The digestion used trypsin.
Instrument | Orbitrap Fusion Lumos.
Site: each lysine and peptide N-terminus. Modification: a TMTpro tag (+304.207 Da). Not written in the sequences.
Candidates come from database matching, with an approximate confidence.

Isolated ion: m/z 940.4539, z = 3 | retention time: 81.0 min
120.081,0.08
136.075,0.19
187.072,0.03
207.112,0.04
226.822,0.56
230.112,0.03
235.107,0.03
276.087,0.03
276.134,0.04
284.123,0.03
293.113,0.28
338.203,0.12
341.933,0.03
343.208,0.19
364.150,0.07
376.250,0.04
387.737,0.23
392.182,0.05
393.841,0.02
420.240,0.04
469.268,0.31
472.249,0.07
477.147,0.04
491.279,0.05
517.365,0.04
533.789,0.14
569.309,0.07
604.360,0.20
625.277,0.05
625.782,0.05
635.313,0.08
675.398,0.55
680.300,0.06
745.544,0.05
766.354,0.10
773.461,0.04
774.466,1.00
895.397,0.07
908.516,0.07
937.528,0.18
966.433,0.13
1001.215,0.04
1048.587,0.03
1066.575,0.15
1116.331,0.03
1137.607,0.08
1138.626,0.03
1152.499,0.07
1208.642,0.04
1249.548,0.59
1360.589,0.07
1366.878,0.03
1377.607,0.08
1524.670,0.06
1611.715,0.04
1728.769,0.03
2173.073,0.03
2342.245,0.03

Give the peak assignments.
y(3) (343.208), y(4) (472.249), y(5) (635.313), y(6) (766.354), y(7) (895.397), y(8) (966.433), y(10) (1152.499), y(11) (1249.548), y(11)^2 (625.277), y(12) (1377.607), y(13) (1524.670), y(14) (1611.715), b(1) (420.240), b(2) (491.279), b(3) (604.360), b(4) (675.398), b(5) (774.466), b(6) (937.528), b(7) (1066.575), b(8) (1137.607), b(9) (1208.642), y(12)-NH3 (1360.589), y(12)-H2O^2 (680.300), GE internal (187.072), SF-CO internal (207.112), AAS internal (230.112), SF internal (235.107), FQ internal (276.134), PGE internal (284.123), YE internal (293.113), YEA internal (364.150), VYE internal (392.182), imm(F) (120.081), imm(Y) (136.075), y(11)^2+i (625.782)

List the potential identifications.
1. DAIAVYEAASFQPGEAEMYEPAR	almost certain, 99%

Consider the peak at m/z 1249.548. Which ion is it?
The peak at m/z 1249.548 belongs to y(11), i.e. the last 11 residues (PGEAEMYEPAR), charge 1+.